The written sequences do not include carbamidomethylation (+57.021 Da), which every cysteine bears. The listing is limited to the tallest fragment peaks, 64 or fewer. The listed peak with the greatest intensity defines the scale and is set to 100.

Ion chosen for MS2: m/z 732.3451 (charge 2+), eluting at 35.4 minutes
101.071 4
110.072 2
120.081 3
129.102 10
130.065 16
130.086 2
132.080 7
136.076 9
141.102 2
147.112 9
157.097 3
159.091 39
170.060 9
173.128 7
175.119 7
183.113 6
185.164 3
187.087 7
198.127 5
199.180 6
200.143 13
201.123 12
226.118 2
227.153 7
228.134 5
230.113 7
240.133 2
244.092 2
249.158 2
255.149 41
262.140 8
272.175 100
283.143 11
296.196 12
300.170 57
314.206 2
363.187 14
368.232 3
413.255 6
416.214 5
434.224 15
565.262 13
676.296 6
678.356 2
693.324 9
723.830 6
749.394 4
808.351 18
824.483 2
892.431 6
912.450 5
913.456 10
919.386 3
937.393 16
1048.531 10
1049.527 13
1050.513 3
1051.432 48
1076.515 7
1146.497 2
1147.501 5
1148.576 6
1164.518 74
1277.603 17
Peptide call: WLLNEDQMATDK, probability 99%
Mods: none; Monoisotopic mass: 1462.6762 Da; Precursor error: -0.4 ppm; Intensity explained: 64%; Bond coverage: 11 of 11; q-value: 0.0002; Order not fixed by the main ion series: none
Peak assignments: 147.112 is y1, 262.140 is y2, 363.187 is y3, 434.224 is y4, 565.262 is y5, 693.324 is y6, 808.351 is y7, 937.393 is y8, 1051.432 is y9, 1164.518 is y10, 1277.603 is y11, 300.170 is b2, 413.255 is b3, 129.102 is y1-18, 130.086 is y1-17, 416.214 is y4-18, 676.296 is y6-17, 919.386 is y8-18, 1147.501 is y10-17, 272.175 is a2, 723.830 is prec-17^2+, 228.134 is int. LN, 244.092 is int. NE, 101.071 is Imm-Q, 159.091 is Imm-W

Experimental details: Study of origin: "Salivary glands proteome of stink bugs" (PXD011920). Sample details: material: salivary glands (mature females); extract: soluble protein, trypsin digest. Digested with trypsin. Instrument of acquisition: Q Exactive Plus.